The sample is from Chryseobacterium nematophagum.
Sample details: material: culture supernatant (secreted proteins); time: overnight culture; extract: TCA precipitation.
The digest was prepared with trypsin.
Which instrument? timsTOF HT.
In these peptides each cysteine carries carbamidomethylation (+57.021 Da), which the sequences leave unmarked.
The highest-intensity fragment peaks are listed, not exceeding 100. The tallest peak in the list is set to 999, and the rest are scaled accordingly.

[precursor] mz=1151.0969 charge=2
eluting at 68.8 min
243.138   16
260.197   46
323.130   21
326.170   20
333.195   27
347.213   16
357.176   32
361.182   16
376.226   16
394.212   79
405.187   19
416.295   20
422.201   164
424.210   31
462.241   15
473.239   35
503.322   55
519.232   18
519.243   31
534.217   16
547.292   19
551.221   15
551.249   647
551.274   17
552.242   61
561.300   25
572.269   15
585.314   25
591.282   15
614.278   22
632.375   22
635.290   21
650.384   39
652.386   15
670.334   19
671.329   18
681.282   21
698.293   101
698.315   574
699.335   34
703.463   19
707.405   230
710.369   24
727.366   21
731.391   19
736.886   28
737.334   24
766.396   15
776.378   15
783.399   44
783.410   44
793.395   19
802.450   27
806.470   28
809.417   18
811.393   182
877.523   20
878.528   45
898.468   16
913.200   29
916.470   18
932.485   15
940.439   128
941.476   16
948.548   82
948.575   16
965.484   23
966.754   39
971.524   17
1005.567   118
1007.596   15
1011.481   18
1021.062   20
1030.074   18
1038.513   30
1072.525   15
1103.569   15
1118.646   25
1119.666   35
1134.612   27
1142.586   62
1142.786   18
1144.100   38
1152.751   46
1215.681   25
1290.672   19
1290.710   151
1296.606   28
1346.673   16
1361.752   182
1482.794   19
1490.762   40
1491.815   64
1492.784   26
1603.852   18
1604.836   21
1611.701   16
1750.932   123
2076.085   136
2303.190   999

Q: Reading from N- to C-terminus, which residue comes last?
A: Lysine, K.

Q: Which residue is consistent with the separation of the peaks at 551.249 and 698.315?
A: The gap comes to 147.066. The residue that fits is phenylalanine (F), residue mass 147.068.

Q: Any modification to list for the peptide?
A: Yes. Present: cyclisation to pyroglutamate on the N-terminus.

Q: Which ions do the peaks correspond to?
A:
b5+: 551.249
b6+: 698.315
y6+: 707.405
y14+: 1361.752
b7+: 811.393
b4+: 422.201
y13+: 1290.710
y20+: 2076.085
b8+: 940.439
y17+: 1750.932
y10+: 1005.567
y9+: 948.548
parent-NH3++: 1142.586
y4+: 503.322
y2+: 260.197
a7+: 783.399
y15+: 1490.762
y5+: 650.384
internal PVEF: 473.239
internal AGDI: 357.176
internal EFIE: 519.243
y15-H2O++: 736.886
b12+: 1296.606
y7+: 806.470
y16++: 802.450
y11+: 1118.646
y12-H2O+: 1215.681
y5-H2O+: 632.375
b3+: 323.130
b6-NH3+: 681.282
y8+: 877.523
internal PVE: 326.170
b7-H2O+: 793.395
b9+: 1011.481
y16+: 1603.852
b5-NH3+: 534.217

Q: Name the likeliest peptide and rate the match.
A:
* [Gln->pyro-Glu]-QNPVEFIEAGDIGAAVGFKDIK, probability 99%